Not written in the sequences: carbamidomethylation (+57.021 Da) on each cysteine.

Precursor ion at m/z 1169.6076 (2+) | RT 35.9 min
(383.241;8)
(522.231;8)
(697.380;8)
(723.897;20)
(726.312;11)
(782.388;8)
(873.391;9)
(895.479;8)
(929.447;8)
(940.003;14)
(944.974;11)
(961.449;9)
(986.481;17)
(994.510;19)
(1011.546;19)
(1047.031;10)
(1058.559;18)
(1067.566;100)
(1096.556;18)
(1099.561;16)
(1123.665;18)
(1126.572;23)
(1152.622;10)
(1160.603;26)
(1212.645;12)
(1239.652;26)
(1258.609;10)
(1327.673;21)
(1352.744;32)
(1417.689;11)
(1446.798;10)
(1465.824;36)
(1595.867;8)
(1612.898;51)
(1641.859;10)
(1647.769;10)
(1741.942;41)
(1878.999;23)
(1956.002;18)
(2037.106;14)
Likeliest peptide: GFPGTHEFLLLDEGKWQHVK [very strong]
Modifications: none
Chemical formula: C110H160N28O29
Theoretical neutral mass: 2337.1906 Da
Neutral mass: 2337.201 Da
Order not fixed by the main ion series: G1-F2, P3-T5, E13-K15, W16-Q17
Ions assigned: y3 +HVK at 383.24; y5 +WQ at 697.38; y8 +EGK at 1011.55; y9 +D at 1126.57; y10 +L at 1239.65; y11 +L at 1352.74; y12 +L at 1465.82; y13 +F at 1612.90; y14 +E at 1741.94; y15 +H at 1879.00; y15^2 at 940.00; y18^2 +PGT at 1067.57; b8 at 873.39; b9 +L at 986.48; b10 +L at 1099.56; b11 +L at 1212.65; b12 +D at 1327.67; b15 +EGK at 1641.86; b17 +WQ at 1956.00; b18^2 +H at 1047.03; b19^2 +V at 1096.56; y8-17 at 994.51; y13-17 at 1595.87; y18-18^2 at 1058.56; prec-18^2 at 1160.60; internal PGTHE at 522.23

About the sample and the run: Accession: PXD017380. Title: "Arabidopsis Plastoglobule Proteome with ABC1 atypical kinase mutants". The biological material was derived from Arabidopsis thaliana. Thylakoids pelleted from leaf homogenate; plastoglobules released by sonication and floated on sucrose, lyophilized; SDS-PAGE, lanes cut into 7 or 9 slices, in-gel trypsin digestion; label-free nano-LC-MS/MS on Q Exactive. The sample: strain: Col-0; time: 2.5 weeks growth; medium: soil, 16 hour photoperiod. Digestion of the proteins employed trypsin. For these measurements the instrument was Q Exactive.